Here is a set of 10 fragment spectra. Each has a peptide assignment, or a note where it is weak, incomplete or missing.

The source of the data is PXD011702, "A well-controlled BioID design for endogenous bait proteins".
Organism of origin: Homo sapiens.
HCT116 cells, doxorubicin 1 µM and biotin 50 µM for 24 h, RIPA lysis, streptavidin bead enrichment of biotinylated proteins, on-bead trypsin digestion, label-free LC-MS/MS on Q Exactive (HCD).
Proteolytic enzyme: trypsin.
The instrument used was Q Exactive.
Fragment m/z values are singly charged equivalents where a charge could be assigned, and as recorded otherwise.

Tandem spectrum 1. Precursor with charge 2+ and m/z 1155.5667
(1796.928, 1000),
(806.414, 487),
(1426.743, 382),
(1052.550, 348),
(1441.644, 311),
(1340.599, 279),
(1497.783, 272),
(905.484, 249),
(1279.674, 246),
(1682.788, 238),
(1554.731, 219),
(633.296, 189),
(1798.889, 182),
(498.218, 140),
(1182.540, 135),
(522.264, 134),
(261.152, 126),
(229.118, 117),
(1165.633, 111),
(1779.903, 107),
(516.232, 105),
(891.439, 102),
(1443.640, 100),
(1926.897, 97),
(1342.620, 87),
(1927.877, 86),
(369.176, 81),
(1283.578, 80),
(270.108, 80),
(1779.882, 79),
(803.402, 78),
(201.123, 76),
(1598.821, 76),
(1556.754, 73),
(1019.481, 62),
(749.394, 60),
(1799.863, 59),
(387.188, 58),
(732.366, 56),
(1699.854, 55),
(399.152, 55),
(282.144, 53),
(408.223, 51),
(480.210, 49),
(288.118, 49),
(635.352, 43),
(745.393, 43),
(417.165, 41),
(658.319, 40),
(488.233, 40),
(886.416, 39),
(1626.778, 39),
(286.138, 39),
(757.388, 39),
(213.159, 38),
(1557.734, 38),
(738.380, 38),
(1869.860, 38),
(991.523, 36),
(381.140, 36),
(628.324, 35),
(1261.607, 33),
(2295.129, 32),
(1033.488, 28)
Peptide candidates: {"SPPAKEEKMAILMDHNC[+58.0055]PIK": "45%", "GVETLQEIDRKMSSTHTSYK": "10%", "other": "45%"}
Observed mass: 2309.119 Da
Ion assignments, taking the likeliest candidate:
282.14: b3
1426.74: b13
1554.73: y13-NH3
1682.79: y14-H2O

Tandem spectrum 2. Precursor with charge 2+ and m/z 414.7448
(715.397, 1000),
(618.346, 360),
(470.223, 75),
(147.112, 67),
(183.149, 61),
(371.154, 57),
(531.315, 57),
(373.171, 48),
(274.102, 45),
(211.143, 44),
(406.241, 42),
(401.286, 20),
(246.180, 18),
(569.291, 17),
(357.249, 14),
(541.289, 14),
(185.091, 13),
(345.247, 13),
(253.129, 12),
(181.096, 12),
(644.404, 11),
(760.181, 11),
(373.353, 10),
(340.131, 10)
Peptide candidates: {"LPSGEVVK": "99%"}
Mass error: -0.3 ppm; Cleavages seen: 6 of 7; Observed mass: 827.475 Da
Ion assignments:
147.11: y1
183.15: a2
185.09: internal PS
211.14: b2
246.18: y2
274.10: internal SGE
345.25: y3
371.15: internal PSGE
373.17: internal SGEV
470.22: internal PSGEV
531.32: y5
569.29: internal PSGEVV
618.35: y6
715.40: y7

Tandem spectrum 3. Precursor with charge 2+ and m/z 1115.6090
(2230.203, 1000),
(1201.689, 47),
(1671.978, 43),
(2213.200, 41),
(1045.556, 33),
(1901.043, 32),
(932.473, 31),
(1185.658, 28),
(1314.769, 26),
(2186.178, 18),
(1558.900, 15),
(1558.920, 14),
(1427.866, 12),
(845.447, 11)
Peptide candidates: {"LTGMERDLVAIEAKLSDLQK": "60%", "other": "40%"}
Observed mass: 2229.203 Da
Ion assignments:
1314.77: y12
1427.87: y13
2230.20: precursor

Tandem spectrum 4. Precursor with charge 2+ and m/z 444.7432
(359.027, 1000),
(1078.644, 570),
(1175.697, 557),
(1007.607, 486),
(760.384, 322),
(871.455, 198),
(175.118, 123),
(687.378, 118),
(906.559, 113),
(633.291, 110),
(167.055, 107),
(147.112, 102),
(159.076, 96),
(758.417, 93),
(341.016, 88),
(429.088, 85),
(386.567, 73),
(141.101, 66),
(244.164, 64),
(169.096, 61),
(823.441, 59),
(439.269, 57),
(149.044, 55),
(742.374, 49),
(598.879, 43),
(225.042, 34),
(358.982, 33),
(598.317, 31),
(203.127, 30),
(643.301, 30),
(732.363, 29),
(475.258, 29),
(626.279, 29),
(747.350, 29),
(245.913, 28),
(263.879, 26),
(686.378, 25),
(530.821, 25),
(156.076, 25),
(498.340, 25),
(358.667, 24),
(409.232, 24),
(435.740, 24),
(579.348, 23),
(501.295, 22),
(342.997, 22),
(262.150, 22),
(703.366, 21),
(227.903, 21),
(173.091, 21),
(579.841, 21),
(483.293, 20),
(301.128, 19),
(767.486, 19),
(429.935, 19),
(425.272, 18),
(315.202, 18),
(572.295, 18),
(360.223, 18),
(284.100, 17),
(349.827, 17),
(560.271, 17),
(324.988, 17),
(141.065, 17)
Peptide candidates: {"KGDIDNVK": "90%"}
Mass error: +0.7 ppm; Cleavages seen: 6 of 7; Observed mass: 887.472 Da
Ion assignments:
147.11: y1
169.10: b2-NH3
360.22: y3
435.74: precursor-H2O^2+
475.26: y4
626.28: b6-NH3
643.30: b6
703.37: y6
742.37: b7
760.38: y7

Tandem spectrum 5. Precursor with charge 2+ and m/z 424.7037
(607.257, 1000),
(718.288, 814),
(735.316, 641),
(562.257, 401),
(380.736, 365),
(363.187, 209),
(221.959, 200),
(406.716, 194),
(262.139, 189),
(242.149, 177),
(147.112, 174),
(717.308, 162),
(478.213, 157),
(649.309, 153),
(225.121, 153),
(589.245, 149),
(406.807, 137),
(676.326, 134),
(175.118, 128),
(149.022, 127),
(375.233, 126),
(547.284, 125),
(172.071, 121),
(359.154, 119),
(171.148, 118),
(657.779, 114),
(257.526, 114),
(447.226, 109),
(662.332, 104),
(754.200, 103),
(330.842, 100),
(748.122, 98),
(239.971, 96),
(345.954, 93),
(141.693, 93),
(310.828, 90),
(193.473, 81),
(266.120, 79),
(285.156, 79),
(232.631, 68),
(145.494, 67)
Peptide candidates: {"LQEDTDK": "99%"}
Mass error: +0.6 ppm; Cleavages seen: 6 of 6; Observed mass: 847.393 Da
Ion assignments:
147.11: y1
225.12: b2-NH3
242.15: b2
262.14: y2
359.15: y6-H2O^2+
363.19: y3
478.21: y4
589.25: y5-H2O
607.26: y5
717.31: y6-H2O
718.29: y6-NH3
735.32: y6

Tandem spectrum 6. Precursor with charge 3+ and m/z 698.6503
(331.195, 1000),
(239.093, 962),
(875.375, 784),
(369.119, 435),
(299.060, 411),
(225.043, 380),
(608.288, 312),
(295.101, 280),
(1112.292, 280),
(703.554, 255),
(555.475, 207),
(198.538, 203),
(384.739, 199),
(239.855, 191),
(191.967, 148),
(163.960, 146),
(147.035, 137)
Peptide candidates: {"RPFEESETEQNNSSQPSK": "60%", "other": "40%"}
Observed mass: 2092.929 Da
Ion assignments:
331.20: y3
875.38: b7

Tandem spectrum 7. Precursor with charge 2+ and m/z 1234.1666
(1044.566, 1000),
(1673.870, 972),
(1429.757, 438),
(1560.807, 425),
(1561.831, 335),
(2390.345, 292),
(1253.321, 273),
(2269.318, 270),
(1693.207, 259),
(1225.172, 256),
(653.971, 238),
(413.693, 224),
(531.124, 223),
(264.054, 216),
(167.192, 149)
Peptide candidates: {"QLQDPLVIMTGNIPTWLTELGK": "60%", "other": "40%"}
Observed mass: 2466.319 Da
Ion assignments:
1044.57: y9
1225.17: precursor-H2O^2+
1429.76: y13
1560.81: y14
1673.87: y15

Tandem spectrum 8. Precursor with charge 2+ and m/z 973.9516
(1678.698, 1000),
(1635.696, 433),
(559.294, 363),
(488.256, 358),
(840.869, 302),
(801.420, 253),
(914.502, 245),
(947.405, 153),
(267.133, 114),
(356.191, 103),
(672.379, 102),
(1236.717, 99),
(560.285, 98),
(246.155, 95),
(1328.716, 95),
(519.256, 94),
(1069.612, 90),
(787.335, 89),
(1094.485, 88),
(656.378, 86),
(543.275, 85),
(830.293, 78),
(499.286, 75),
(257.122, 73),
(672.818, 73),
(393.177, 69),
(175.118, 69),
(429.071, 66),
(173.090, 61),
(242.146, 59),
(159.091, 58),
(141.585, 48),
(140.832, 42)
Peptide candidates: {"RPFSQGLQQMM[+15.9949]DHEAR": "60%", "RPFSQGLQQM[+15.9949]MDHEAR": "30%"}
Observed mass: 1945.889 Da
Ion assignments, taking the likeliest candidate:
175.12: y1
246.16: y2
488.26: b4
914.50: b8

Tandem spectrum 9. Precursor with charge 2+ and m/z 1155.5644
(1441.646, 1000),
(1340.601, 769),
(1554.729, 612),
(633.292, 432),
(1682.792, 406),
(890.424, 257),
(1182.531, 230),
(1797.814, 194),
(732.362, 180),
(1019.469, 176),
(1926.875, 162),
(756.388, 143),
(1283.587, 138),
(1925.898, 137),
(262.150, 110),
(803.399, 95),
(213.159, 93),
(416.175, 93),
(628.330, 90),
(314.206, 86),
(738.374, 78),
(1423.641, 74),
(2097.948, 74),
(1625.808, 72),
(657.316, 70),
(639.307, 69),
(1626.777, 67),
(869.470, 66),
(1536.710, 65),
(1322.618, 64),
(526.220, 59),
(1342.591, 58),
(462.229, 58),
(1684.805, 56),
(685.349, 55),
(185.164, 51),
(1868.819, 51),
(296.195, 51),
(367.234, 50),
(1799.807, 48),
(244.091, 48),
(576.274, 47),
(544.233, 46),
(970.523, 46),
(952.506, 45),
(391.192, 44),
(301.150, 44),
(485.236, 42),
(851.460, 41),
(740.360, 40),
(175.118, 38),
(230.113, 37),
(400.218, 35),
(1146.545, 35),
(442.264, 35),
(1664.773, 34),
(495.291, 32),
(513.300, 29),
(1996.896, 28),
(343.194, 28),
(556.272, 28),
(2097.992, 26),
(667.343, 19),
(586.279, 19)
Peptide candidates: {"LQEASGVADALQARLDQAC[+58.0055]HR": "90%"}
Observed mass: 2309.114 Da
Ion assignments:
175.12: y1
343.19: a3
526.22: y4-H2O
544.23: y4
586.28: b6
667.34: b7-H2O
685.35: b7
738.37: b8-H2O
756.39: b8
1146.55: precursor-H2O^2+
1536.71: y13-H2O
1554.73: y13
1625.81: y14

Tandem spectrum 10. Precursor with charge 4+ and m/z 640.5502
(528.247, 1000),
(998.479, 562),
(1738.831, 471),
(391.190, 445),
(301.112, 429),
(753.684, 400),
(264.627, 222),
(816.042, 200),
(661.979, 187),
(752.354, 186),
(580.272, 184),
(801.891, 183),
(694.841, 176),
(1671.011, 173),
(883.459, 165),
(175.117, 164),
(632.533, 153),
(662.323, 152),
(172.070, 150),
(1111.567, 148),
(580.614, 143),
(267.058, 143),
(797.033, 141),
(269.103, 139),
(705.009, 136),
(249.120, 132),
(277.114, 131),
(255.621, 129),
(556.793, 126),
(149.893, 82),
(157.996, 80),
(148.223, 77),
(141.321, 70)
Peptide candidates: {"NGEFELMHVDEFIDELLHSER": "90%"}
Mass error: -1.2 ppm; Cleavages seen: 9 of 20; Observed mass: 2558.172 Da
Ion assignments:
172.07: b2
175.12: y1
249.12: internal EF-CO
255.62: y4-H2O^2+
264.63: y4^2+
269.10: internal MH
277.11: internal EF
301.11: b3
391.19: y3
528.25: y4
753.68: y18^3+
883.46: y7
998.48: y8
1111.57: y9
1738.83: y14